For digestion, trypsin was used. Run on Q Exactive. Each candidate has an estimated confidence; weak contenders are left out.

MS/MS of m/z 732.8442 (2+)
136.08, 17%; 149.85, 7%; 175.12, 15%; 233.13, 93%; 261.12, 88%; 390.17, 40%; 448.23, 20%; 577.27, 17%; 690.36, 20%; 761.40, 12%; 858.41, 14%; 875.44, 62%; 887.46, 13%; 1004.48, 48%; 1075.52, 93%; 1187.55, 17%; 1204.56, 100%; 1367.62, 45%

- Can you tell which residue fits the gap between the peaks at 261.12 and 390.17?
  It works out to 129.05, which fits glutamate (E) (residue mass 129.04).

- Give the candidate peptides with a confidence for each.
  {"PYEAENAIESWR": "99%"}

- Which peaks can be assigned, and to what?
  1204.56 is y10, 1075.52 is y9, 233.13 is a2, 261.12 is b2, 875.44 is y7, 1004.48 is y8, 1367.62 is y11, 390.17 is b3, 690.36 is y5, 448.23 is y3, 136.08 is immonium Y, 577.27 is y4, 175.12 is y1, 858.41 is y7-NH3, 761.40 is y6

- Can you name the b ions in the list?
  b2 and b3.

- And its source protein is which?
  F-actin-capping protein subunit alpha-2 (Capza2, P47754), residues 110 to 121.